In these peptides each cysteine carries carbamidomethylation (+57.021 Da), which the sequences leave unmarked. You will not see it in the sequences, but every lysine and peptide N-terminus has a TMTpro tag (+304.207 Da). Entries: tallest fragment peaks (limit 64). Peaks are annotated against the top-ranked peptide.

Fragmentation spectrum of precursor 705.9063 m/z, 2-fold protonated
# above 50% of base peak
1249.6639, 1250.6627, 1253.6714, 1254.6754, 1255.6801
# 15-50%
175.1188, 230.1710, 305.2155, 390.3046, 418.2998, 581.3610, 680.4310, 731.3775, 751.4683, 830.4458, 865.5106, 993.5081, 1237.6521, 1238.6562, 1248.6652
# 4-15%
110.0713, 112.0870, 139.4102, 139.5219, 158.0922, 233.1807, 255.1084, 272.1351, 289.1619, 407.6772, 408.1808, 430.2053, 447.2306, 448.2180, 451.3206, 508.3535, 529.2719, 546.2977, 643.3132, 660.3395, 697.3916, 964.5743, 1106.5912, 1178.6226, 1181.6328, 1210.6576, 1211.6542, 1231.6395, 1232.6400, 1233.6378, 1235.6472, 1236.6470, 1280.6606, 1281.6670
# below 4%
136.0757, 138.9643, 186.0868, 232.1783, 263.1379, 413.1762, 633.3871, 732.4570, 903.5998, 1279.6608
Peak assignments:
175.1188 y1 +R
289.1619 y2 +N
447.2306 y4 +GT
546.2977 y5 +V
660.3395 y6 +N
731.3775 y7 +A
830.4458 y8 +V
993.5081 y9 +Y
418.2998 b1 +L
581.3610 b2 +Y
680.4310 b3 +V
751.4683 b4 +A
865.5106 b5 +N
964.5743 b6 +V
158.0922 y1-NH3
272.1351 y2-NH3
430.2053 y4-NH3
529.2719 y5-NH3
643.3132 y6-NH3
390.3046 a1
697.3916 precursor-NH3^2+
448.2180 internal-YVAN
112.0870 imm R-NH3
136.0757 imm Y
305.2155 tag ion
Match: LYVANVGTNR
Probability correct: 99%
Modifications: only the fixed ones
Calculated monoisotopic mass: 1409.7952 Da
Intensity explained: 34%
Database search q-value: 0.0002
From protein: TGF-beta-activated kinase 1 and MAP3K7-binding protein 1 (TAB1, Q15750)
Location: 178-187
Measured neutral mass: 1409.798 Da
Stretches of unproven order: G7-T8

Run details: The analysed material came from Homo sapiens. Proteolysis was carried out with trypsin. Fragmentation by HCD.